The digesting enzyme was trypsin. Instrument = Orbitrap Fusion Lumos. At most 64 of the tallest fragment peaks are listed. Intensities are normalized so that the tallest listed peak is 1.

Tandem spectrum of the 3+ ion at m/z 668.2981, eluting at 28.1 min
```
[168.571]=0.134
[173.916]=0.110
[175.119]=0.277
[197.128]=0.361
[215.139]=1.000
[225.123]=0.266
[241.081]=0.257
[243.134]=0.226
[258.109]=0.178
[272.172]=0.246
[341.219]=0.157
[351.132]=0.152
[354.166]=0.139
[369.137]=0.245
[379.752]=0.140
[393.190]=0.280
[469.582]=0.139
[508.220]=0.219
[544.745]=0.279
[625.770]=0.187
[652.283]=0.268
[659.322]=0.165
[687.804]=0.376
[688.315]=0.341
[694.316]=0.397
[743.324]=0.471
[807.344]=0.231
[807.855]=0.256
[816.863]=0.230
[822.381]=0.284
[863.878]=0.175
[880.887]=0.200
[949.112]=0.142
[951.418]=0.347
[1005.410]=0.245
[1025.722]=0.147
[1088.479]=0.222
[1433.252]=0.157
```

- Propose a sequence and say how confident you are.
  ELEEQASQHEQSVN[Deamidated]SMR
Est. probability: 0.99

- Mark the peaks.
  175.119 y1, 215.139 a2, 225.123 b2-H2O, 243.134 b2, 258.109 int(EQ), 354.166 b3-H2O, 393.190 y3, 508.220 y4, 544.745 y9++, 652.283 y11++, 687.804 y12++, 694.316 y6, 743.324 y13-NH3++, 807.344 y14-H2O++, 807.855 y14-NH3++, 822.381 y7, 880.887 y15++, 951.418 y8, 1088.479 y9

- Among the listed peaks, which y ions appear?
  y1, y3, y4, y6, y7, y8, y9, y11, y12 and y15.